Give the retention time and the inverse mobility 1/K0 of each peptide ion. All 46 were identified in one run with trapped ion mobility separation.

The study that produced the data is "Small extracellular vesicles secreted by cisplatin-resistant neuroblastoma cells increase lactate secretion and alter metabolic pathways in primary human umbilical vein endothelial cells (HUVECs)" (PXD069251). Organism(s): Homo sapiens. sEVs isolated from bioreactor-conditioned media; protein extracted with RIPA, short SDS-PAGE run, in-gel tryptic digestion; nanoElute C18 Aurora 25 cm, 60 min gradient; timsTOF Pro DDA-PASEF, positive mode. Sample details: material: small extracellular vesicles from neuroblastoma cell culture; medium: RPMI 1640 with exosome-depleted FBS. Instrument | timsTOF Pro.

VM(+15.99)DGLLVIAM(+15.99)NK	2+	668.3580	32.6	0.959
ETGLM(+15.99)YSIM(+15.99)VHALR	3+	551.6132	30.1	0.823
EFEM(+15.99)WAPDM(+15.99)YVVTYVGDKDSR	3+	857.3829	40.9	1.054
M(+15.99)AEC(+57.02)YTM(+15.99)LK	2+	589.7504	15.1	0.884
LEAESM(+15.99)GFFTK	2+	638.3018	26.4	0.919
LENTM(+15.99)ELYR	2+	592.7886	17.9	0.902
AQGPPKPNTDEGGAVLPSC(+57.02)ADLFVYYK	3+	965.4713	42.0	1.014
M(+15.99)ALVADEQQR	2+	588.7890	12.4	0.874
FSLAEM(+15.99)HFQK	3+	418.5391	20.6	0.748
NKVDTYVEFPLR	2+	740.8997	31.8	0.996
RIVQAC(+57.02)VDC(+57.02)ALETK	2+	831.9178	21.4	1.053
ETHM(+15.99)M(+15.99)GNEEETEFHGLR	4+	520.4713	15.1	0.784
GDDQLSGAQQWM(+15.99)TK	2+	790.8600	21.3	1.003
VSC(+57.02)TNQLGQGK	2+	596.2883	10.0	0.898
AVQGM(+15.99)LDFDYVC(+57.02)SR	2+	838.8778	33.3	1.044
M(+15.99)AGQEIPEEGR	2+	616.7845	12.7	0.883
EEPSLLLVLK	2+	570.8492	45.0	0.893
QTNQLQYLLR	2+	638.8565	33.3	0.946
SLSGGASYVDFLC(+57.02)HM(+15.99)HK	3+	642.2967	29.4	0.885
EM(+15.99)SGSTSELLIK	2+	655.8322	23.8	0.933
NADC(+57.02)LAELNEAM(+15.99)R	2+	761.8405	24.0	0.989
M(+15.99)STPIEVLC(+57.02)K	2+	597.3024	27.0	0.881
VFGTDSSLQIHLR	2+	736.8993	31.7	1.054
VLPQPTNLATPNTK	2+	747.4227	25.3	1.001
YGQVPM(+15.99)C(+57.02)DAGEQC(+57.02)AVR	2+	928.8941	17.9	1.075
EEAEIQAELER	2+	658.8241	24.2	0.930
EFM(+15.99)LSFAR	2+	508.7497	33.9	0.830
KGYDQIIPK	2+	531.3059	18.2	0.882
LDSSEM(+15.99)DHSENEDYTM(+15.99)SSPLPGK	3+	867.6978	19.8	0.921
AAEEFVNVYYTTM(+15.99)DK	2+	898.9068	33.1	1.112
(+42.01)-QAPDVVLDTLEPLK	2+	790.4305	41.9	1.047
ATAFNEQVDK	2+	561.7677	14.4	0.856
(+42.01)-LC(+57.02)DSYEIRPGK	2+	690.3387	22.0	0.962
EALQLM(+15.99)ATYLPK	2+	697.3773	34.3	0.965
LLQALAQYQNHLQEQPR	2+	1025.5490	30.5	1.247
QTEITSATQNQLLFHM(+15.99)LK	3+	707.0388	32.7	0.943
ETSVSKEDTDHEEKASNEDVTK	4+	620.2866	9.4	0.895
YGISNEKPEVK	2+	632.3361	13.3	0.935
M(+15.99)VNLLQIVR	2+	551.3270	39.8	0.856
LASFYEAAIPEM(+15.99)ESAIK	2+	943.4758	38.1	1.127
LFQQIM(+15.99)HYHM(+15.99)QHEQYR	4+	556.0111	16.0	0.844
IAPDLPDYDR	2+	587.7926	25.7	0.882
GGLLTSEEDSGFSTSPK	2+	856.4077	29.0	1.091
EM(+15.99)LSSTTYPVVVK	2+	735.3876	27.2	1.005
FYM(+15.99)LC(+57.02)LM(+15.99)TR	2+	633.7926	32.6	0.928
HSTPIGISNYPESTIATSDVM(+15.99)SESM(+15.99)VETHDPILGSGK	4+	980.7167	36.4	1.087